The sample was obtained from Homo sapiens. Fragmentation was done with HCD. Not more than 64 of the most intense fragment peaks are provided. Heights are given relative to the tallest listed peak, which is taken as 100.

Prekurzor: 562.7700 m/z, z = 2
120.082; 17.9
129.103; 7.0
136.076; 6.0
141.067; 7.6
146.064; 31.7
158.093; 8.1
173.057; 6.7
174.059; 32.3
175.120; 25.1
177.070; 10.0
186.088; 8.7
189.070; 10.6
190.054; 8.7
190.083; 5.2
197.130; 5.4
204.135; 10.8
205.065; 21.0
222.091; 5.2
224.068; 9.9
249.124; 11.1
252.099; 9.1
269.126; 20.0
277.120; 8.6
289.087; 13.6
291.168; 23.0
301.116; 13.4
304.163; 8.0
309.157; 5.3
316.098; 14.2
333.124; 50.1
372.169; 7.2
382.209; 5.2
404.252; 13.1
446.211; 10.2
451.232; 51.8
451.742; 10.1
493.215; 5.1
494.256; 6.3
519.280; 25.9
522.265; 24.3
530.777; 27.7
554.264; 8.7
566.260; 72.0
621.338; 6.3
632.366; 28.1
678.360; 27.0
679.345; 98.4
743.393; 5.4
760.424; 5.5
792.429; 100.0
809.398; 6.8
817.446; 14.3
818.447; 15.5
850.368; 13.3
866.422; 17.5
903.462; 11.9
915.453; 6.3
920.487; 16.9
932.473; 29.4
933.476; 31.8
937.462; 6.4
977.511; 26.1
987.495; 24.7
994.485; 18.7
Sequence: M(ox)GQLLDFER
Est. probability: 90%
Modifications: oxidation on M1 | Molecular formula: C48H77N13O16S | Theoretical neutral mass: 1123.5332 Da | Error: -6.9 ppm | Backbone bonds with an ion: 8 of 8 | Order not fixed by the main ion series: none
Peak assignments:
120.082; 17.9 <imm. F>
129.103; 7.0 <none>
136.076; 6.0 <none>
141.067; 7.6 <b2-64>
146.064; 31.7 <none>
158.093; 8.1 <y1-17>
173.057; 6.7 <none>
174.059; 32.3 <none>
175.120; 25.1 <y1>
177.070; 10.0 <a2>
186.088; 8.7 <int GQ>
189.070; 10.6 <none>
190.054; 8.7 <none>
190.083; 5.2 <none>
197.130; 5.4 <none>
204.135; 10.8 <none>
205.065; 21.0 <b2>
222.091; 5.2 <none>
224.068; 9.9 <none>
249.124; 11.1 <int FE-28>
252.099; 9.1 <none>
269.126; 20.0 <b3-64>
277.120; 8.6 <int FE>
289.087; 13.6 <none>
291.168; 23.0 <none>
301.116; 13.4 <none>
304.163; 8.0 <y2>
309.157; 5.3 <none>
316.098; 14.2 <b3-17>
333.124; 50.1 <b3>
372.169; 7.2 <none>
382.209; 5.2 <b4-64>
404.252; 13.1 <none>
446.211; 10.2 <b4>
451.232; 51.8 <y3>
451.742; 10.1 <y7-18^2>
493.215; 5.1 <none>
494.256; 6.3 <none>
519.280; 25.9 <none>
522.265; 24.3 <none>
530.777; 27.7 <prec-64^2>
554.264; 8.7 <prec-17^2>
566.260; 72.0 <y4>
621.338; 6.3 <none>
632.366; 28.1 <none>
678.360; 27.0 <none>
679.345; 98.4 <y5>
743.393; 5.4 <none>
760.424; 5.5 <none>
792.429; 100.0 <y6>
809.398; 6.8 <none>
817.446; 14.3 <none>
818.447; 15.5 <none>
850.368; 13.3 <none>
866.422; 17.5 <none>
903.462; 11.9 <y7-17>
915.453; 6.3 <none>
920.487; 16.9 <y7>
932.473; 29.4 <none>
933.476; 31.8 <none>
937.462; 6.4 <none>
977.511; 26.1 <y8>
987.495; 24.7 <none>
994.485; 18.7 <none>